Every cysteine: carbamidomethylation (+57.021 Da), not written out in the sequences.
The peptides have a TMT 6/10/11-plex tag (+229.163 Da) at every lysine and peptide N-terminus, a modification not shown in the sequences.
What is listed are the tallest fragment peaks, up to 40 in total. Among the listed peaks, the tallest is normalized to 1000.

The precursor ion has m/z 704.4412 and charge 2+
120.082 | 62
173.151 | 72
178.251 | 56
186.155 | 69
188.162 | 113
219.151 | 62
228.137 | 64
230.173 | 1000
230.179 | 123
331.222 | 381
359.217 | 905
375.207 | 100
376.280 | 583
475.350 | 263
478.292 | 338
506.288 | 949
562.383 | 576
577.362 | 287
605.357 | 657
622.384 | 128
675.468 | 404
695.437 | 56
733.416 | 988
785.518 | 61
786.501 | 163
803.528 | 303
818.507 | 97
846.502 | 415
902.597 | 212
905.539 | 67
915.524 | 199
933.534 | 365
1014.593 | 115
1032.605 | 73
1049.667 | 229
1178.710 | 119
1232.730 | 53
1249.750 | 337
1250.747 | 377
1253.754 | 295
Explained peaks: 376.280: y1 +K, 475.350: y2 +V, 562.383: y3 +S, 675.468: y4 +L, 803.528: y5 +Q, 902.597: y6 +V, 1049.667: y7 +F, 359.217: b1 +E, 506.288: b2 +F, 605.357: b3 +V, 733.416: b4 +Q, 846.502: b5 +L, 933.534: b6 +S, 1032.605: b7 +V, 785.518: y5-H2O, 786.501: y5-NH3, 915.524: b6-H2O, 1014.593: b7-H2O, 331.222: a1, 478.292: a2, 577.362: a3, 818.507: a5, 905.539: a6, 695.437: parent-H2O^2, 228.137: int(VQ), 375.207: int(FVQ), 120.082: F immonium, 230.173: cleaved tag
Leading candidate: EFVQLSVK
Assignment confidence: 99%
Not ruled out: none in contention
Mods: only the fixed ones | Monoisotopic mass: 1406.8539 Da | Share of listed intensity explained: 85% | Bonds covered: 7 of 7 | Source protein: Acetyl-CoA carboxylase, biotin carboxyl carrier protein (Dhaf_3508, B8FQ65) | Residues: 100-107 | Protein's organism: Desulfitobacterium hafniense | Precursor neutral mass: 1406.868 Da | Order taken from the database: none

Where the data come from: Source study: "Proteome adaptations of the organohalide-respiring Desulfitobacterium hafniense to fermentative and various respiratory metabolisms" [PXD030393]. Species of origin: Desulfitobacterium hafniense DCB-2. Sample conditions: strain: DCB-2; material: cells; extract: OFF-Gel peptide fraction; fraction: 07. Protein digestion was performed with trypsin. Instrument: Orbitrap Fusion Lumos; fragmentation: HCD.